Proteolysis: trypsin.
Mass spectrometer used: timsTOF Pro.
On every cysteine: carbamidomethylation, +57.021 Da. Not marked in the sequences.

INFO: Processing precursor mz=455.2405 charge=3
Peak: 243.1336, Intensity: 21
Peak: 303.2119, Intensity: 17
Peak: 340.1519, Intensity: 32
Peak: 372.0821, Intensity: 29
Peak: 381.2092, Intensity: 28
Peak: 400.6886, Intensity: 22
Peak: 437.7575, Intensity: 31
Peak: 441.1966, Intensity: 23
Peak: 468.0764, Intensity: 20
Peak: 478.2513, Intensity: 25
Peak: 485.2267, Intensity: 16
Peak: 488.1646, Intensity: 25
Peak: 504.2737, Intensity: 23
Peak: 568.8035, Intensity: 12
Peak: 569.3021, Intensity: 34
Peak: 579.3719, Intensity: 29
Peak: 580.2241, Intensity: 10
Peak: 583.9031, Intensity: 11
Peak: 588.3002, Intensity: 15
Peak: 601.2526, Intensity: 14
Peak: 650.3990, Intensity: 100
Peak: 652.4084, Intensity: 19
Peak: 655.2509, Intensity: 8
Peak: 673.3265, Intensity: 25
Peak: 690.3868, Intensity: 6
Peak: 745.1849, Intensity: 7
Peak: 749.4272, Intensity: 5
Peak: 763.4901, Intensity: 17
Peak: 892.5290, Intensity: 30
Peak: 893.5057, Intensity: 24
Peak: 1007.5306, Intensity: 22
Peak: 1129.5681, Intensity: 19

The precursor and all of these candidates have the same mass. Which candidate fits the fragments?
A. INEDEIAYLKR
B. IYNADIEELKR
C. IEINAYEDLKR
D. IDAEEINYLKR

INEDEIAYLKR, option A.

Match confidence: 90%
Annotation: 243.13 = int. EI, 303.21 = y2, 340.15 = b3-NH3, 437.76 = y7-H2O²⁺, 488.16 = int. NEDE, 504.27 = y8²⁺, 568.80 = y9²⁺, 579.37 = y4, 601.25 = b5, 650.40 = y5, 763.49 = y6, 892.53 = y7